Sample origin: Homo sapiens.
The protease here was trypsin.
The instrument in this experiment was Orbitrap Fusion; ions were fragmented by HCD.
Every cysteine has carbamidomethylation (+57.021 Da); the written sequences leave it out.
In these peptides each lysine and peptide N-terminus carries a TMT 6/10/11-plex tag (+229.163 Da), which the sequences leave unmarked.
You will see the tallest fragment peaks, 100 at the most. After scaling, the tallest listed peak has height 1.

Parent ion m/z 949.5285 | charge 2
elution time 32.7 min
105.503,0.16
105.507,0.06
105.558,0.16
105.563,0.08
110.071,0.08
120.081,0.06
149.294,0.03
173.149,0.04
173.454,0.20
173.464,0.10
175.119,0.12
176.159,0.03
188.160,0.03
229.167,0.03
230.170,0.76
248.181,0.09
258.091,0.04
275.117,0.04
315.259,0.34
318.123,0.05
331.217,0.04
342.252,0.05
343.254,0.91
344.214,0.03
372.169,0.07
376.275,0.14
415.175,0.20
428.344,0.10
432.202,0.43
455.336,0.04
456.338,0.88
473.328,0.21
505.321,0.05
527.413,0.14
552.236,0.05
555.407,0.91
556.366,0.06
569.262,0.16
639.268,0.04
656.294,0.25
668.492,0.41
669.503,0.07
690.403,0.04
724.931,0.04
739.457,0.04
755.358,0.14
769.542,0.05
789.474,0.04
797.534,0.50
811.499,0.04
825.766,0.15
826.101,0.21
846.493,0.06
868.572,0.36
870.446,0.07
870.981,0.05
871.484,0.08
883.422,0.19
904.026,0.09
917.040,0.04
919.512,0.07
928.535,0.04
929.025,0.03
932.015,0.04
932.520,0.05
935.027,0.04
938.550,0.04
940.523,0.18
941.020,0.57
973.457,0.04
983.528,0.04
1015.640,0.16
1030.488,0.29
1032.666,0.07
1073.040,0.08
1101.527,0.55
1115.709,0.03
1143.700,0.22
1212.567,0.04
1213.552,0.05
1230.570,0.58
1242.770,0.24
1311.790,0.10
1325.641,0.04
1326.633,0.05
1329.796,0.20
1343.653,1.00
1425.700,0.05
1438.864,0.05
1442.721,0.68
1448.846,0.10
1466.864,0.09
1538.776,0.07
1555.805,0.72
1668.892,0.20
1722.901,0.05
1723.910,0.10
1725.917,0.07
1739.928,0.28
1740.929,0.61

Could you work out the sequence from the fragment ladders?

The 2+ precursor at m/z 949.5285 corresponds to a neutral mass of 1897.042 Da.

From the C-terminus, the y series, with water plus one proton (19.018) as its origin:
y1 175.119: +156.101 = R
y3 432.202: +257.083 = a gap that fits C(+57.02) + P, or E + Q (order open)
y4 569.262: +137.060 = H
y5 656.294: +87.032 = S
y6 755.358: +99.064 = V
y7 883.422: +128.064 = Q
y8 1030.488: +147.066 = F
y9 1101.527: +71.039 = A
y10 1230.570: +129.043 = E
y11 1343.653: +113.083 = L/I
y12 1442.721: +99.068 = V
y13 1555.805: +113.084 = L/I
The gap from the last y ion to the whole peptide (MH+) is 342.24, which corresponds to L/I with the terminal +229.16

With a proton (1.007) as the starting point, the b ladder from the N-terminus reads:
b1 343.254: +342.247 = L/I with the terminal +229.16
b2 456.338: +113.084 = L/I
b3 555.407: +99.069 = V
b4 668.492: +113.085 = L/I
b5 797.534: +129.042 = E
b6 868.572: +71.038 = A
b7 1015.640: +147.068 = F
b8 1143.700: +128.060 = Q
b9 1242.770: +99.070 = V
b10 1329.796: +87.026 = S
b11 1466.864: +137.068 = H
MH+ - H2O - last b ion: 413.18 = residues left unassigned

Partial sequence: LLVLEAFQVSH{257.083}R. Each L may be isoleucine.

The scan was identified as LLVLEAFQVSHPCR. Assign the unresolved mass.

The gap of 257.083 is PC[Carbamidomethyl], calculated 257.083.
The whole peptide comes to 1897.045 Da, against 1897.042 measured.

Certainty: almost certain, 99%
Annotated peaks:
175.119: y1
432.202: y3
569.262: y4
656.294: y5
755.358: y6
883.422: y7
1030.488: y8
1101.527: y9
1230.570: y10
1343.653: y11
1442.721: y12
1555.805: y13
343.254: b1
456.338: b2
555.407: b3
668.492: b4
797.534: b5
868.572: b6
1015.640: b7
1143.700: b8
1242.770: b9
1329.796: b10
1466.864: b11
318.123: y2-NH3
415.175: y3-NH3
552.236: y4-NH3
639.268: y5-NH3
1212.567: y10-H2O
1213.552: y10-NH3
1325.641: y11-H2O
1326.633: y11-NH3
1425.700: y12-NH3
1538.776: y13-NH3
1311.790: b10-H2O
1448.846: b11-H2O
724.931: b11-H2O(2+)
315.259: a1
428.344: a2
527.413: a3
769.542: a5
1115.709: a8
1438.864: a11
940.523: prec-H2O(2+)
941.020: prec-NH3(2+)
258.091: PC internal
110.071: immonium H
120.081: immonium F
230.170: intact tag